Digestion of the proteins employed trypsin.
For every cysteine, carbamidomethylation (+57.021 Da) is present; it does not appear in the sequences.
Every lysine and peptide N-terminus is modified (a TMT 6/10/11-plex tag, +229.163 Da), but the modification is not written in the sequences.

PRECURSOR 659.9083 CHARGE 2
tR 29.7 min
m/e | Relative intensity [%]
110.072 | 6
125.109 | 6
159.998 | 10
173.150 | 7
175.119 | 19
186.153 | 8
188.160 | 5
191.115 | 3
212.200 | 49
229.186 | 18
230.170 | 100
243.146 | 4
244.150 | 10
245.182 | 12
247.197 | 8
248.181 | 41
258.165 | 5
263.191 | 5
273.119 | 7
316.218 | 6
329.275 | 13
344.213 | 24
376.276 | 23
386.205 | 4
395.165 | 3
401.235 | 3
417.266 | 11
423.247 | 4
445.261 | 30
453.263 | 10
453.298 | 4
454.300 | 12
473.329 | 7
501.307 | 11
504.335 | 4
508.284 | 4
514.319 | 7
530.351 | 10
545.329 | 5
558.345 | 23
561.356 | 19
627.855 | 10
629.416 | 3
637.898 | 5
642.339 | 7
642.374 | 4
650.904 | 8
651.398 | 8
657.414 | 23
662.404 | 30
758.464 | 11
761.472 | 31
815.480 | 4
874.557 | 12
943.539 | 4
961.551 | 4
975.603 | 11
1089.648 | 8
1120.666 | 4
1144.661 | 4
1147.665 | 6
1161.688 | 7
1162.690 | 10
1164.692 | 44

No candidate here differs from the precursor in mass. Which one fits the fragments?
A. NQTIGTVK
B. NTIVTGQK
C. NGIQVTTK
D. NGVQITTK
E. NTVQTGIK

Answer: B

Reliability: confident
Peaks accounted for:
- 230.170: cleaved tag
- 761.472: y5
- 662.404: y4
- 445.261: b2
- 344.213: b1
- 657.414: b4
- 376.276: y1
- 558.345: b3
- 561.356: y3
- 874.557: y6
- 758.464: b5
- 975.603: y7
- 417.266: a2
- 530.351: a3
- 651.398: precursor-NH3++
- 650.904: precursor-H2O++
- 316.218: a1
- 943.539: b7
- 504.335: y2
- 815.480: b6
- 386.205: int VTGQ
- 629.416: a4